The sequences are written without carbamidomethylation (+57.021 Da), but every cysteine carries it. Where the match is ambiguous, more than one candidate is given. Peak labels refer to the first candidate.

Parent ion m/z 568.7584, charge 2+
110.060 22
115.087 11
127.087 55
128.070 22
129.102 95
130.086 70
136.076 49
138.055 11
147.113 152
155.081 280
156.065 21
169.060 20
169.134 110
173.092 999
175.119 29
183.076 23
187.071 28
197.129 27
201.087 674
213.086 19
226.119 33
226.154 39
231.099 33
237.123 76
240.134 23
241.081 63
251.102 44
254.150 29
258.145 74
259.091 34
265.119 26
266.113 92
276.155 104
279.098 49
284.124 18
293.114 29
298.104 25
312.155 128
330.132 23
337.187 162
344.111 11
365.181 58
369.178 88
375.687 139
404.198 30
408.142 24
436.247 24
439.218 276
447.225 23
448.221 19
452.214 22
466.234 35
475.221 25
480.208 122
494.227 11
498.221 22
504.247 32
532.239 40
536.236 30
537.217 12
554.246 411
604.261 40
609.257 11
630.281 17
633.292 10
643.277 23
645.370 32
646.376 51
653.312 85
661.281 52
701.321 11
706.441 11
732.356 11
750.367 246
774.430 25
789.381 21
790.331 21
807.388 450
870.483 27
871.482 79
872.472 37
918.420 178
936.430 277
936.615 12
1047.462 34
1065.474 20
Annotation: {"y1 +K": 147.113, "y2 +E": 276.155, "y3 +Y": 439.218, "y4 +D": 554.246, "y5 +V": 653.312, "y6 +P": 750.367, "y6++": 375.687, "y7 +G": 807.388, "y7++": 404.198, "y8 +E": 936.430, "y9 +E": 1065.474, "b2 +AE": 201.087, "b3 +E": 330.132, "y1-H2O": 129.102, "y1-NH3": 130.086, "y2-H2O": 258.145, "y4-H2O": 536.236, "y4-NH3": 537.217, "y6-H2O": 732.356, "y7-H2O": 789.381, "y8-H2O": 918.420, "y9-H2O": 1047.462, "b2-H2O": 183.076, "a2": 173.092, "internal-GP-CO": 127.087, "internal-GP": 155.081, "internal-EG-H2O": 169.060, "internal-PV-CO": 169.134, "internal-EG": 187.071, "internal-PV": 197.129, "internal-EE-CO": 231.099, "internal-EE-H2O": 241.081, "internal-DY-CO": 251.102, "internal-GPV": 254.150, "internal-EE": 259.091, "internal-YE-CO": 265.119, "internal-EGP-H2O": 266.113, "internal-DY": 279.098, "internal-EGP": 284.124, "internal-YE": 293.114, "internal-PVD": 312.155, "internal-GPVD": 369.178, "internal-DYE": 408.142, "internal-PVDY": 475.221, "internal-PVDYE": 604.261, "imm(Y)": 136.076}
Ranked matches:
- AEEGPVDYEK - 99%
Chemical formula: C49H73N11O20
Error: -1.0 ppm
Intensity explained: 81%
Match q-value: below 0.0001
Protein's organism: Solanum lycopersicum
Order not fixed by the main ion series: none

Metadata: Material from Solanum lycopersicum was analysed. The sample: strain: Micro-Tom; material: stamens from 10 mm floral buds. The digest was prepared with trypsin. The peptides were measured on Q Exactive.